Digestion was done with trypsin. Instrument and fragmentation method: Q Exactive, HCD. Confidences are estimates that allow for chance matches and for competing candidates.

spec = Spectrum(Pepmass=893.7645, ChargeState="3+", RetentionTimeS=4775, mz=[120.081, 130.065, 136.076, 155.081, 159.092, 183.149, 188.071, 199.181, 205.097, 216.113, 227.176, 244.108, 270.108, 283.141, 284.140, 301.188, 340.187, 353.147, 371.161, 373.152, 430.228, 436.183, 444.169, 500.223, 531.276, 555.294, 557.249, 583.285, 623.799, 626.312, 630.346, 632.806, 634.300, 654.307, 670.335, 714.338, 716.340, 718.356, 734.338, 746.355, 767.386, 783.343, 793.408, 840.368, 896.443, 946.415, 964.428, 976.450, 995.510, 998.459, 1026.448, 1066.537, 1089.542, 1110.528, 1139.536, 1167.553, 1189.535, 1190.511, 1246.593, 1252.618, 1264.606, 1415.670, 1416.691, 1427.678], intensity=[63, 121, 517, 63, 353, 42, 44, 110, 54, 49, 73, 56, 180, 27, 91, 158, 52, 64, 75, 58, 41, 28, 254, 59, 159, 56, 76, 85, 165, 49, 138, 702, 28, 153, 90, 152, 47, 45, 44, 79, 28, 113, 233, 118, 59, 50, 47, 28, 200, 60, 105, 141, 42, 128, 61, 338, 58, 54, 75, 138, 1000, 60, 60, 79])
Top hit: ILPWC[+57.0215]PIEGWYPGDTTYVTEGPK, 99%
PTMs: carbamidomethylation on C5; Elemental formula: C126H179N27O36S; Monoisotopic mass: 2678.2727 Da; Matched intensity: 79%; Cleavages seen: 14 of 22; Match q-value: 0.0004
Marked peaks: 1264.606 is y12; 632.806 is y12^2; 136.076 is immonium Y; 159.092 is immonium W; 1167.553 is y11; 444.169 is PWC[+57.0215] internal; 793.408 is y7; 995.510 is y9; 270.108 is PGD internal; 623.799 is y12-18^2; 531.276 is y5; 301.188 is y3; 654.307 is PWC[+57.0215]PI internal; 714.338 is y13^2; 1066.537 is b9; 1252.618 is b10; 630.346 is y6; 1110.528 is y10; 783.343 is PWC[+57.0215]PIE internal; 199.181 is a2; 284.140 is PW internal; 670.335 is b5; 583.285 is PIEGW internal; 1427.678 is y13; 746.355 is PIEGWY internal; 1246.593 is y12-18; 227.176 is b2; 155.081 is PG internal; 1415.670 is b11; 373.152 is EGW internal; 244.108 is GW internal; 340.187 is PIE internal; 216.113 is GW-28 internal; 430.228 is y4; 767.386 is b6